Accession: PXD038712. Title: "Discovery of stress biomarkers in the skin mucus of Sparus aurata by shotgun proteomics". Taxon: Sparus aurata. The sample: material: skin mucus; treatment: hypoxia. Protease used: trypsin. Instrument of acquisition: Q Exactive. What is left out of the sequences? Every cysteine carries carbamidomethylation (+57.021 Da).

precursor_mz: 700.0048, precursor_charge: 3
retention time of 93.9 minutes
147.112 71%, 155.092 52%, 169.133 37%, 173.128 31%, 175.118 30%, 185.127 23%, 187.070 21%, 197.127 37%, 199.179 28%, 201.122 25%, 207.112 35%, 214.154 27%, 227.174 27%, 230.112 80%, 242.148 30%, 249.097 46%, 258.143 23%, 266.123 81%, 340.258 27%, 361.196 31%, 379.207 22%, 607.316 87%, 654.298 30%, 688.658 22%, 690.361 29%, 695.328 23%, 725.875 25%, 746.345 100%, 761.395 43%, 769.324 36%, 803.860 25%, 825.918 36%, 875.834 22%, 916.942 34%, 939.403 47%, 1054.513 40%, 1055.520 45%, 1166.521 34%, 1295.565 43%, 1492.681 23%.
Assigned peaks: 147.112 = y1 +K, 695.328 = y5, 939.403 = y7 +ED, 1166.521 = y9 +NL, 1295.565 = y10 +E, 746.345 = y12²⁺ +PV, 803.860 = y13²⁺ +D, 916.942 = y15²⁺ +LI, 266.123 = b2 +HQ, 379.207 = b3 +L, 607.316 = b5 +ID, 249.097 = b2-NH3, 361.196 = b3-H2O, 169.133 = int. PV-CO, 197.127 = int. PV, 199.179 = int. LI-CO, 214.154 = int. QL-CO, 227.174 = int. LI, 242.148 = int. QL
Proposed peptide: HQLIDPVENLEDRMCTK (prob. 99%)
Mods: only the fixed ones
Elemental formula: C87H144N26O30S2
Calculated mass: 2096.9983 Da
Precursor error: -2.7 ppm
Matched intensity: 54%
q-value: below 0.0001
Measured neutral mass: 2096.993 Da